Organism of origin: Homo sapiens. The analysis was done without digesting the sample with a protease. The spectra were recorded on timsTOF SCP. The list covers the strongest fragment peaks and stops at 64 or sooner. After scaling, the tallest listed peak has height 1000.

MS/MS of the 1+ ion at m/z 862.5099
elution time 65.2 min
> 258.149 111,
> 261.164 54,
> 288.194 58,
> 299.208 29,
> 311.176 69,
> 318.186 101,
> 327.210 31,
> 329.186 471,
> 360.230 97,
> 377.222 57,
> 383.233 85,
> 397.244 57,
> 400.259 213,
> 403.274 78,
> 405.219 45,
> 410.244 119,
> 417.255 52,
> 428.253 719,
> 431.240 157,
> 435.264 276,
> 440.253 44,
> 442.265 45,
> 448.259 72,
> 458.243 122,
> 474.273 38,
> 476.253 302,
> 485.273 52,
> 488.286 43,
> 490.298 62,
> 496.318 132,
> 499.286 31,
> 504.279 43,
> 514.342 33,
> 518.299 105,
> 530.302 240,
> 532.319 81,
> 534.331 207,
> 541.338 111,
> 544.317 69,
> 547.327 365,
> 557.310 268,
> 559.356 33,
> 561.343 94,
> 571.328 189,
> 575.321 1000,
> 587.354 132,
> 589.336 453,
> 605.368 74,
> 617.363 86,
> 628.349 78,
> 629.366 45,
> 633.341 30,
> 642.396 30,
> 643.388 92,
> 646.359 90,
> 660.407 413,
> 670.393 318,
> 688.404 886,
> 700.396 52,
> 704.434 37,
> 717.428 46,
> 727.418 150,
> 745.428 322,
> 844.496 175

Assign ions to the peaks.
288.194 (y3+ +LGV), 435.264 (y4+ +F), 534.331 (y5+ +V), 605.368 (y6+ +A), 704.434 (y7+ +V), 258.149 (b3+ +TGV), 329.186 (b4+ +A), 428.253 (b5+ +V), 575.321 (b6+ +F), 688.404 (b7+ +L), 745.428 (b8+ +G), 417.255 (y4-H2O+), 311.176 (b4-H2O+), 410.244 (b5-H2O+), 557.310 (b6-H2O+), 670.393 (b7-H2O+), 727.418 (b8-H2O+), 400.259 (a5+), 547.327 (a6+), 660.407 (a7+), 717.428 (a8+), 844.496 (precursor-H2O+), 261.164 (internal FL), 318.186 (internal AVF), 327.210 (internal GVAV), 360.230 (internal VFL)

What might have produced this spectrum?
TGVAVFLGV (near certain, 99%)

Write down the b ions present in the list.
b3, b4, b5, b6, b7 and b8.

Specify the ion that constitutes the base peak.
m/z 575.321 is due to b6+, that is, the first 6 residues (TGVAVF), charge 1+.

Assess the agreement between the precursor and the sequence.
The m/z calculates to 862.5033, so the error is +7.7 ppm.